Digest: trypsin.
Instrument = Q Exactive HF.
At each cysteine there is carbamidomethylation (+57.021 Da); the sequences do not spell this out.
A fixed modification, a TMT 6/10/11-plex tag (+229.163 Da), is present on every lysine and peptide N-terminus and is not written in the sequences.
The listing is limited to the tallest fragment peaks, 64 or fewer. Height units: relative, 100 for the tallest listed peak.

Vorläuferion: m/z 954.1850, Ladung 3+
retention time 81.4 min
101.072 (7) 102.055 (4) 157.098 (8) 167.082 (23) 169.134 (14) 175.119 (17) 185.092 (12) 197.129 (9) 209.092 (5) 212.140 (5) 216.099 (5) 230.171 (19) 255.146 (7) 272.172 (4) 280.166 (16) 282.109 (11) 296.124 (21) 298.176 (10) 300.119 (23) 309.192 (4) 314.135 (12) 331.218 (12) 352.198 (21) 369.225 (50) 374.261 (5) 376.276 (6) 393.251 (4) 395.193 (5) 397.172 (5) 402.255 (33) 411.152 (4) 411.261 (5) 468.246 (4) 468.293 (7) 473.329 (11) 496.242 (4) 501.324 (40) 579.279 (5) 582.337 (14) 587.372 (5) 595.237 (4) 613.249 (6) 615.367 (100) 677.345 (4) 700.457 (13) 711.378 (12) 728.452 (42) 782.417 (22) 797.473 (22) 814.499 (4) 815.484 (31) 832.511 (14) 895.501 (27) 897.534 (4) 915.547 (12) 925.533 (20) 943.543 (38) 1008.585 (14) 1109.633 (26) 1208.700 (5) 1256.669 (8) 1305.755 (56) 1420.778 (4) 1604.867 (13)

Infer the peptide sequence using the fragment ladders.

The precursor appears at m/z 954.1850 with charge 3+; its neutral mass is 2859.533 Da.

From the C-terminus, the y series, with water plus one proton (19.018) as its origin:
y1 175.119: +156.101 = R
y2 272.172: +97.053 = P
y3 369.225: +97.053 = P
y4 468.293: +99.068 = V
y5 582.337: +114.044 = N
y6 711.378: +129.041 = E
y7 782.417: +71.039 = A
y8 895.501: +113.084 = L/I
y9 1008.585: +113.084 = L/I
y10 1109.633: +101.048 = T
y11 1208.700: +99.067 = V
y12 1305.755: +97.055 = P
y13 1420.778: +115.023 = D
y15 1604.867: +184.089 = perhaps P + S (order unknown)
End of the y ladder to MH+: 1255.67 = a gap of unknown composition

b ladder as read from the N-terminus, with a proton (1.007) as the base:
b1 331.218: +330.211 = T with the terminal +229.16
b2 402.255: +71.037 = A
b3 501.324: +99.069 = V
b4 615.367: +114.043 = N
b5 728.452: +113.085 = L/I
b6 815.484: +87.032 = S
b7 943.543: +128.059 = Q
b? 1256.669: +313.126 = a gap of unknown composition

What the steps support is TAVNLSQ<313.126><184.089>DPVTLLAENVPPR; they leave the rest open. Each L may be isoleucine.

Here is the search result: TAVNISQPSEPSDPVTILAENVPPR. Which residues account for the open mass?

PSE weighs 313.127, for the gap of 313.126.
PS weighs 184.085, for the gap of 184.089.
Peptide mass: 2859.518 Da (calculated).

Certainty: 99%
Peak identities:
* 101.072 = imm Q
* 102.055 = imm E
* 157.098 = internal PS-CO
* 167.082 = internal PS-H2O
* 169.134 = internal PV-CO
* 175.119 = y1
* 185.092 = internal PS
* 197.129 = internal PV
* 216.099 = internal SQ
* 230.171 = whole tag
* 255.146 = y2-NH3
* 272.172 = y2
* 280.166 = internal PVT-H2O
* 282.109 = internal PSD-H2O
* 296.124 = internal PSE-H2O
* 298.176 = internal PVT
* 300.119 = internal PSD
* 314.135 = internal PSE
* 331.218 = b1
* 352.198 = y3-NH3
* 369.225 = y3
* 374.261 = a2
* 397.172 = internal PSDP
* 402.255 = b2
* 411.261 = internal PVTI
* 468.293 = y4
* 473.329 = a3
* 496.242 = internal PSDPV
* 501.324 = b3
* 582.337 = y5
* 587.372 = a4
* 613.249 = internal PSEPSD
* 615.367 = b4
* 700.457 = a5
* 711.378 = y6
* 728.452 = b5
* 782.417 = y7
* 797.473 = b6-H2O
* 815.484 = b6
* 895.501 = y8
* 915.547 = a7
* 925.533 = b7-H2O
* 943.543 = b7
* 1008.585 = y9
* 1109.633 = y10
* 1208.700 = y11
* 1256.669 = b10
* 1305.755 = y12
* 1420.778 = y13
* 1604.867 = y15